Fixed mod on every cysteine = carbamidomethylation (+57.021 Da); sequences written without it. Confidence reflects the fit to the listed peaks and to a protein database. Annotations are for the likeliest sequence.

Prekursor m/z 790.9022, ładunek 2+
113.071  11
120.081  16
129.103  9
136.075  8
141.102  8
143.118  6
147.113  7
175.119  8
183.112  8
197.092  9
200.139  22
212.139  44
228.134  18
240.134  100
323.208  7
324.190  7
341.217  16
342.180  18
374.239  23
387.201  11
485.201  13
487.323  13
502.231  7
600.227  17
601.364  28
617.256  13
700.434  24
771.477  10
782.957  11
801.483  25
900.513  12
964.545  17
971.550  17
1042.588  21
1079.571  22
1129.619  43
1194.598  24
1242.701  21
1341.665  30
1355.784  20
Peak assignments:
147.113  y1 +K
374.239  y4 +GGL
487.323  y5 +L
601.364  y6 +N
700.434  y7 +V
801.483  y8 +T
964.545  y9 +Y
1079.571  y10 +D
1194.598  y11 +D
1341.665  y12 +F
240.134  b2 +(+26)-VN
387.201  b3 +F
502.231  b4 +D
617.256  b5 +D
129.103  y1-H2O
485.201  b4-NH3
600.227  b5-NH3
212.139  a2
200.139  internal NL-CO
228.134  internal NL
341.217  internal LGGL
120.081  imm F
136.075  imm Y
Assignment: (+26)-VNFDDYTVNLGGLK
Confidence in the match: 0.85
PTMs: an acetaldehyde adduct on the N-terminus | Mass error: +1.0 ppm | Protein: Glutamine--fructose-6-phosphate aminotransferase [isomerizing] 1 (Gfpt1, P47856) | Organism: Mus musculus | Precursor neutral mass: 1579.790 Da

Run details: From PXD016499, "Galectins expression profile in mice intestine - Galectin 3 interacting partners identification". Organism of origin: Mus musculus. The sample: strain: C57BL/6; material: jejunum enterocytes. Digest: trypsin. Acquired with HCD fragmentation.